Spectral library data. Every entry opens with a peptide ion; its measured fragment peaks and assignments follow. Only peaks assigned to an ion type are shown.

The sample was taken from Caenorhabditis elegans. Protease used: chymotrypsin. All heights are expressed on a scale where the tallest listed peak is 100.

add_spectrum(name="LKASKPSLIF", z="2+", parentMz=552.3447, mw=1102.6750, peakList={825.522: (100, "b8"), 166.086: (88, "y1"), 862.505: (85, "y8"), 797.526: (79, "a8"), 576.341: (67, "y5"), 411.261: (63, "int. PSLI"), 242.186: (62, "b2"), 298.176: (61, "int. PSL"), 120.080: (53, "imm(F)"), 279.170: (48, "y2"), 712.437: (48, "b7"), 910.610: (41, "a9"), 807.510: (34, "b8-H2O"), 528.351: (30, "b5"), 791.468: (18, "y7"), 313.224: (18, "b3"), 495.804: (17, "y9++"), 225.160: (17, "b2-NH3"), 426.272: (15, "int. KPSL"), 938.604: (15, "b9"), 704.435: (15, "y6"), 415.266: (14, "int. KASK")})
Estimated confidence: confident, 99%

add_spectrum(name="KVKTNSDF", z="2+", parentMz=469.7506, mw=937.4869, peakList={166.087: (100, "y1"), 120.081: (89, "imm(F)"), 756.391: (43, "b7-NH3"), 773.417: (41, "b7"), 711.332: (32, "y6"), 281.114: (29, "y2"), 228.171: (22, "b2"), 810.401: (21, "y7"), 418.158: (16, "int. TNSD"), 216.098: (15, "int. TN"), 356.266: (9, "b3"), 554.331: (9, "b5-NH3"), 202.083: (9, "int. NS"), 658.389: (8, "b6"), 303.130: (8, "int. TNS"), 263.103: (8, "y2-H2O"), 571.358: (8, "b5"), 210.160: (7, "b2-H2O"), 378.207: (7, "b7-H2O++"), 344.194: (7, "int. KTN"), 431.225: (7, "int. KTNS"), 630.395: (6, "a6"), 583.237: (5, "y5"), 793.378: (5, "y7-NH3"), 368.146: (5, "y3"), 329.219: (5, "int. VKT"), 317.110: (5, "int. NSD")})
Estimated confidence: confident, 99%

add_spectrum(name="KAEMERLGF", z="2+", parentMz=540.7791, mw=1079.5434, peakList={952.458: (100, "y8"), 881.420: (55, "y7"), 752.377: (30, "y6"), 120.080: (22, "imm(F)"), 205.097: (12, "y2-H2O"), 621.336: (10, "y5"), 166.086: (9, "y1"), 863.411: (8, "y7-H2O"), 183.113: (8, "b2-NH3"), 200.139: (8, "b2"), 492.294: (7, "y4"), 173.092: (6, "int. AE-CO"), 171.113: (4, "int. LG"), 182.129: (4, "b2-H2O"), 201.087: (4, "int. AE"), 318.182: (3, "y3-H2O"), 475.268: (3, "y4-NH3"), 311.172: (3, "y5++"), 223.108: (3, "y2"), 531.778: (3, "p-H2O++"), 104.053: (2, "imm(M)")})
Estimated confidence: confident, 99%

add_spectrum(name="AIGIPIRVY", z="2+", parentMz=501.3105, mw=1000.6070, peakList={647.389: (100, "y5"), 817.495: (37, "y7"), 157.134: (32, "a2"), 185.129: (22, "b2"), 143.118: (9, "int. IG-CO"), 367.246: (9, "int. PIR"), 327.239: (7, "a4"), 630.362: (4, "y5-NH3"), 437.252: (3, "y3"), 466.314: (3, "int. PIRV"), 550.336: (3, "y4"), 136.076: (3, "imm(Y)"), 183.150: (3, "int. IP-CO"), 420.225: (2, "y3-NH3"), 211.144: (2, "int. IP"), 760.473: (2, "y6"), 171.113: (1, "int. IG"), 355.235: (1, "b4")})
Estimated confidence: confident, 99%